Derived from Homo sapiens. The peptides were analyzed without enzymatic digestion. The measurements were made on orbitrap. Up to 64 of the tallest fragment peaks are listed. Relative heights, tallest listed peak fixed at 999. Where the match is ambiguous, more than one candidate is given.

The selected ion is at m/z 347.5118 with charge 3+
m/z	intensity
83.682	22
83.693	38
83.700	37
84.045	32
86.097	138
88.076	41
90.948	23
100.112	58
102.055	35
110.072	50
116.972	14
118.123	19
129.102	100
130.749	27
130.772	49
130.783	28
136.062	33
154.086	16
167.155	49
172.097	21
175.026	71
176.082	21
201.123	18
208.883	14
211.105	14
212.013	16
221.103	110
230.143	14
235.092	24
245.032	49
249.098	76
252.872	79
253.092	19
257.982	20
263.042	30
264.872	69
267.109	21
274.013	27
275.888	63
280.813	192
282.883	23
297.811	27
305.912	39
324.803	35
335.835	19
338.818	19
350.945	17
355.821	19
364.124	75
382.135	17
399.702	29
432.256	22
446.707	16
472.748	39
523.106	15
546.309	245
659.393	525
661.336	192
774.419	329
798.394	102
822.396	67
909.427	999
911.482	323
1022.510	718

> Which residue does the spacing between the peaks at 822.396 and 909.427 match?
The step is 87.031; serine (S) has residue mass 87.032 and matches it.

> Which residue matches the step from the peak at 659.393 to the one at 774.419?
The peaks are 115.026 apart, matching aspartate (D) with residue mass 115.027.

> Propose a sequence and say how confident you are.
EHDARGRSI
Probability: 0.99

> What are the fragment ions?
432.26: y4
659.39: y6
774.42: y7
911.48: y8
267.11: b2
382.14: b3
822.40: b7
909.43: b8
201.12: y2-18
249.10: b2-18
364.12: b3-18
446.71: b8-17(2+)
102.06: a1
253.09: int(HD)
84.05: Imm-E-18
86.10: Imm-L/I
110.07: Imm-H